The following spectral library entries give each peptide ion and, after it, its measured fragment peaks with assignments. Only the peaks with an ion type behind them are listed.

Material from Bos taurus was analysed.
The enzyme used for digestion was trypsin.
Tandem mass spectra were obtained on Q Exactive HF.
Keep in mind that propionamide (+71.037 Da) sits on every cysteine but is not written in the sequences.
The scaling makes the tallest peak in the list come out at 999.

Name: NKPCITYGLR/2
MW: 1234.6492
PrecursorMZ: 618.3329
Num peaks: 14
86.097 83 imm. L/I
175.120 89 y1
225.135 55 b2-H2O
226.119 365 b2-NH3
243.146 105 b2
244.112 40 int(PC-CO)
272.106 78 int(PC)
497.263 460 y8^2+
508.286 35 y4
561.308 70 y9^2+
609.338 75 y5
609.820 61 precursor-NH3^2+
722.423 78 y6
993.518 999 y8
How sure: firm